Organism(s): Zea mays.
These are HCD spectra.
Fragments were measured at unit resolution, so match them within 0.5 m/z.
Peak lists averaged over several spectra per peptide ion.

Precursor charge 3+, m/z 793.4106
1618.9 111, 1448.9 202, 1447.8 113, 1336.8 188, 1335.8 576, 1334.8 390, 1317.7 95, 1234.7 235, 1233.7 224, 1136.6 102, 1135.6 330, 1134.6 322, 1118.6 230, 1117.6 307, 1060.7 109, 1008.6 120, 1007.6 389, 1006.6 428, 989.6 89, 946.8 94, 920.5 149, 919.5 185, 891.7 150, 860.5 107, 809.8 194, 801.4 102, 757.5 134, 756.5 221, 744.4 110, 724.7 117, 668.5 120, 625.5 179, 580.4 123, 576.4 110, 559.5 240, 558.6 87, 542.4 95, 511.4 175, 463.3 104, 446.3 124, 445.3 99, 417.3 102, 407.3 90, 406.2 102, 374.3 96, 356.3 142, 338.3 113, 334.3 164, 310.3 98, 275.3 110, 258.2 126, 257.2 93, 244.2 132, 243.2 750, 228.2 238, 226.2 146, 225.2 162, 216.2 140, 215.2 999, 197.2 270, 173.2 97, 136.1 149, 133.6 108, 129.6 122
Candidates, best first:
#1 ELINQYGLITVQSYMNHVQK | 0.99
Theoretical neutral mass: 2377.2100 Da | Share of listed intensity explained: 52% | Residues whose order the peaks leave open: E1-L2, N4-Y6, G7-L8, Q19-K20
Assignments: 136.1 (immonium Y) | 215.2 (a2) | 225.2 (b2-H2O) | 243.2 (b2) | 257.2 (y2-H2O) | 258.2 (y2-NH3) | 275.3 (y2) | 338.3 (b3-H2O) | 356.3 (b3) | 374.3 (y3) | 511.4 (y4) | 580.4 (b5-H2O) | 625.5 (y5) | 724.7 (y12^2+) | 756.5 (y6) | 757.5 (y6 isotope) | 801.4 (b7-NH3) | 809.8 (y14^2+) | 919.5 (y7) | 989.6 (y8-NH3) | 1006.6 (y8) | 1117.6 (y9-NH3) | 1118.6 (y9-NH3 isotope) | 1134.6 (y9) | 1233.7 (y10) | 1317.7 (y11-NH3) | 1334.8 (y11) | 1447.8 (y12)